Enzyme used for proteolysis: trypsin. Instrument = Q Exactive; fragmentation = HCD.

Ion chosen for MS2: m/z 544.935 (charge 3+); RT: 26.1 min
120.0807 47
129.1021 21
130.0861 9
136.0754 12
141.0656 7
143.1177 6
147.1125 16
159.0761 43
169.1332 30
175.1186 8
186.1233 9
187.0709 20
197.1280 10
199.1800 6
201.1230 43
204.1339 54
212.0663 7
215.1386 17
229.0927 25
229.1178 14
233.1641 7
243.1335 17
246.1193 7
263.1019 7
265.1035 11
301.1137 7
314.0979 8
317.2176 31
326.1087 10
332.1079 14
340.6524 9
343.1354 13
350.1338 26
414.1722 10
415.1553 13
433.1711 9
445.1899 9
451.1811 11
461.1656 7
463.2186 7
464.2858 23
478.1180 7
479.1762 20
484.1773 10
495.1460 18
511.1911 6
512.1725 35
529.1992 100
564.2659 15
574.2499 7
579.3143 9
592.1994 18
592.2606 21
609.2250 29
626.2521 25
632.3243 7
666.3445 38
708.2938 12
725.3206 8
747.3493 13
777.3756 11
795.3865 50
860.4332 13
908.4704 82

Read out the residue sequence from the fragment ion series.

Charge 3+ and m/z 544.935 put the neutral mass of the precursor at 1631.783 Da.

y series from the C-terminal end, starting value H2O + H+ (19.018):
y1 147.1125: +128.0947 = K
y2 204.1339: +57.0214 = G
y3 317.2176: +113.0837 = L/I
y4 464.2858: +147.0682 = F
y5 579.3143: +115.0285 = D
y6 666.3445: +87.0302 = S
y7 795.3865: +129.0420 = E
y8 908.4704: +113.0839 = L/I
Delta mass, final y ion to intact peptide (MH+): 724.32 = a gap, not read here

Stepping through the b ions from the N-terminus, beginning from a proton (1.007):
b? 187.0709: +186.0636 = a mass that would fit W, or A + D, or E + G
b? 301.1137: +114.0428 = N
b? 415.1553: +114.0416 = N
b? 529.1992: +114.0439 = N
b? 626.2521: +97.0529 = P
b? 725.3206: +99.0685 = V

That gives [gap 186.0636]NNNPVLESDFLGK; these steps do not settle the rest. I and L are not distinguished.

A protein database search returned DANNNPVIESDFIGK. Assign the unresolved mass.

DA accounts for the 186.0636 gap (calc. 186.064).
Whole peptide: calculated 1631.779 Da, measured 1631.783.

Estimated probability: 0.99
Assigned peaks: {"b5": 529.1992, "y8": 908.4704, "y2": 204.1339, "y7": 795.3865, "immonium F": 120.0807, "a2": 159.0761, "y6": 666.3445, "b5-NH3": 512.1725, "y3": 317.2176, "PV-CO internal": 169.1332, "b6-NH3": 609.2250, "SDF internal": 350.1338, "b6": 626.2521, "NN internal": 229.0927, "y4": 464.2858, "y1-H2O": 129.1021, "b2": 187.0709, "ESDF internal": 479.1762, "IE internal": 243.1335, "IE-CO internal": 215.1386, "y1": 147.1125, "ESD internal": 332.1079, "NNN internal": 343.1354, "b4": 415.1553, "b7-NH3": 708.2938, "y7-H2O": 777.3756, "PV internal": 197.1280, "ANNN internal": 414.1722, "y5": 579.3143, "y1-NH3": 130.0861, "IESD internal": 445.1899, "y2-H2O": 186.1233, "b7": 725.3206, "ESD-H2O internal": 314.0979, "b3": 301.1137, "SDFI internal": 463.2186, "DF internal": 263.1019, "b5-H2O": 511.1911}